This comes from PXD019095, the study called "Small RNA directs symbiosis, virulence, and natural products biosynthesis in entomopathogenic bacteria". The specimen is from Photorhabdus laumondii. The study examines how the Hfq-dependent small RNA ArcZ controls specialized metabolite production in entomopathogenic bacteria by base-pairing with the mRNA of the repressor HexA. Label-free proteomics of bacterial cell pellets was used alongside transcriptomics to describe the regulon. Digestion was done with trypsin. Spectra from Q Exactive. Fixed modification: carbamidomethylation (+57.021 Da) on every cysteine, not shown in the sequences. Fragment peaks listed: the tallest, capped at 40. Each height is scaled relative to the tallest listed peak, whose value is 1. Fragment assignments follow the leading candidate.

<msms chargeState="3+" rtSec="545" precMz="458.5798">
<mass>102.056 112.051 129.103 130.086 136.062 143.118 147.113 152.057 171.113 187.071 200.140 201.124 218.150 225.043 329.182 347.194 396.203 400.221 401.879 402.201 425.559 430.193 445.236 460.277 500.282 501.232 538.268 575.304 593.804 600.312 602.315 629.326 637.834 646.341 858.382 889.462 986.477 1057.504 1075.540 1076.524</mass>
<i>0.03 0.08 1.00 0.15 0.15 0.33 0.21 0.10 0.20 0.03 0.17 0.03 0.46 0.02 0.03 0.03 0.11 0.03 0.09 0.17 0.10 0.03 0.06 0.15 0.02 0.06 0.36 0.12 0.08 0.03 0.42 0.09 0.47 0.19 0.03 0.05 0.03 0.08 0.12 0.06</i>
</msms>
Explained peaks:
102.06 Imm-E
129.10 y1-H2O
130.09 y1-NH3
143.12 a2
147.11 y1
171.11 b2
187.07 internal GE
200.14 y2-H2O
201.12 y2-NH3
218.15 y2
329.18 y3-H2O
347.19 y3
400.22 b8^2
401.88 y11^3
425.56 y12^3
430.19 internal KGED
445.24 y8^2
460.28 y4
538.27 y10^2
575.30 y5
593.80 y11-NH3^2
602.32 y11^2
637.83 y12^2
646.34 y6
889.46 y8
Sequences that fit:
#1 VAKGEDKADIEAK, probability 99%
PTMs: none; Explained intensity: 81%; Backbone bonds with an ion: 10 of 12; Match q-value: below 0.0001; From protein: Chaperone protein DnaK (dnaK, Q7N8Y4); Residues: 575-587